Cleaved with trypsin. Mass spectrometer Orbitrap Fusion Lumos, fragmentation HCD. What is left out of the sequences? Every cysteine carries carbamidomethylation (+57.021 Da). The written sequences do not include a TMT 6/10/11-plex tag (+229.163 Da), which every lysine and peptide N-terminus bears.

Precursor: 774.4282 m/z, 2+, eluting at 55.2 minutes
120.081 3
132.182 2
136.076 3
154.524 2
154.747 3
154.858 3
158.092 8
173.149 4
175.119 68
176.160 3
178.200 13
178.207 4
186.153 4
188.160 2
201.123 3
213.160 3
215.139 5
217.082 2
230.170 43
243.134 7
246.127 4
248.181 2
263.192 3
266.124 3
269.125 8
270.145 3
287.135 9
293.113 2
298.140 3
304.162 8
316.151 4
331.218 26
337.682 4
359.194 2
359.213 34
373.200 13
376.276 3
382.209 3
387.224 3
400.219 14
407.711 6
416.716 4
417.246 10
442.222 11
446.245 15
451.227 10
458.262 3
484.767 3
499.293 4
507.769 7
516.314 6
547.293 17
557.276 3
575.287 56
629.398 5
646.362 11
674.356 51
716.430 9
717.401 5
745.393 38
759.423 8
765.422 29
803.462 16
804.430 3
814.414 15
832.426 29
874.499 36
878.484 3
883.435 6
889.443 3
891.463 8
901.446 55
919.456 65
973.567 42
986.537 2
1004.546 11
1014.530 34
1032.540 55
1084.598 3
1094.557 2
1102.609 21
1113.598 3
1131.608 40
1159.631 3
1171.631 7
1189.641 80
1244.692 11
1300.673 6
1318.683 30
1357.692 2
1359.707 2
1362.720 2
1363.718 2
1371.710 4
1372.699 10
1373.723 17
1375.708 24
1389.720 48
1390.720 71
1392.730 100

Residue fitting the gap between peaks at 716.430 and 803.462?
The gap is 87.032, which matches serine (S), residue mass 87.032.

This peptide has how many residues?
Number of residues: 12.

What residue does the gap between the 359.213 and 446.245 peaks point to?
That is a gap of 87.032, so it matches serine (S) (residue mass 87.032).

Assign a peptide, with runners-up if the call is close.
#1 ESEVASSLVLER, 99%

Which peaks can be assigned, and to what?
1189.641 y11 | 175.119 y1 | 919.456 b7 | 575.287 b3 | 901.446 b7-H2O | 1032.540 b8 | 674.356 b4 | 230.170 intact tag | 973.567 y9 | 1131.608 b9 | 745.393 b5 | 874.499 y8 | 359.213 b1 | 1014.530 b8-H2O | 765.422 precursor-H2O 2+ | 832.426 b6 | 331.218 a1 | 1102.609 y10 | 1373.723 b11 | 547.293 a3 | 803.462 y7 | 814.414 b6-H2O | 446.245 b2 | 400.219 y3-NH3 | 1244.692 b10 | 646.362 a4 | 1004.546 a8 | 417.246 y3 | 716.430 y6 | 287.135 y2-NH3 | 891.463 a7 | 304.162 y2 | 158.092 y1-NH3 | 1171.631 y11-H2O | 243.134 int(LE) | 516.314 y4 | 215.139 int(LE-CO) | 717.401 a5 | 629.398 y5 | 316.151 int(SEV) | 201.123 int(SL) | 213.160 int(LV) | 1113.598 b9-H2O | 1084.598 y10-H2O | 557.276 b3-H2O | 804.430 a6 | 298.140 int(SEV-H2O) | 387.224 int(SSLV) | 217.082 int(SE) | 359.194 int(ASSL)